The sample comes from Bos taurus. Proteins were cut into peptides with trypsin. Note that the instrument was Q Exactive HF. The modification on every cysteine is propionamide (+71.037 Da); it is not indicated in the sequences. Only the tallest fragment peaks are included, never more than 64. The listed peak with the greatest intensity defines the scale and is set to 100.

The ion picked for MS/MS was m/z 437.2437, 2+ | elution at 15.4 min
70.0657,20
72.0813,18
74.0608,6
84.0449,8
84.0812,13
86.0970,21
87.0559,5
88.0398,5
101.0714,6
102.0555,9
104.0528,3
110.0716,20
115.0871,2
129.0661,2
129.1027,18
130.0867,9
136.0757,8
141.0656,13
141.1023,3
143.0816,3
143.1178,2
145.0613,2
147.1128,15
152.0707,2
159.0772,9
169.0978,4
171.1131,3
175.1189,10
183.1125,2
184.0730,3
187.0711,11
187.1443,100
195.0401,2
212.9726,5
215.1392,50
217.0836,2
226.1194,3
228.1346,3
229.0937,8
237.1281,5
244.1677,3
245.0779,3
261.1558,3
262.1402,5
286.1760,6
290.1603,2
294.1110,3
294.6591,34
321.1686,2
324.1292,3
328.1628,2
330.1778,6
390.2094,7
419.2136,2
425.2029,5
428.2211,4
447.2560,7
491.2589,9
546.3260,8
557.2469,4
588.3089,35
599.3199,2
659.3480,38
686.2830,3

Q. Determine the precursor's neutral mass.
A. With 1.00728 as the proton mass, (m/z − 1.00728) × 2 = 872.473 Da.

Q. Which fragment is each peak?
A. 175.1189 [y1] | 390.2094 [y4] | 491.2589 [y5] | 588.3089 [y6] | 294.6591 [y6(2+)] | 659.3480 [y7] | 330.1778 [y7(2+)] | 215.1392 [b2] | 286.1760 [b3] | 237.1281 [y5-18(2+)] | 321.1686 [y7-18(2+)] | 74.0608 [a1] | 187.1443 [a2] | 101.0714 [internal-AG-28] | 129.0661 [internal-AG] | 141.1023 [internal-AP-28] | 145.0613 [internal-GS] | 169.0978 [internal-AP] | 70.0657 [imm. P] | 86.0970 [imm. L/I]

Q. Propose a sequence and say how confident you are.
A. TIAPTAGSR
Certainty: 0.98
Alternatives: none found

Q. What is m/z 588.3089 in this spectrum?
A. m/z 588.3089 is identified as y6, representing the last 6 residues (PTAGSR), charge 1+.

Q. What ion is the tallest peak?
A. m/z 187.1443 is assigned as a2, that is, the first 2 residues (TI), charge 1+, minus CO.

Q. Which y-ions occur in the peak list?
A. y1, y4, y5, y6 and y7.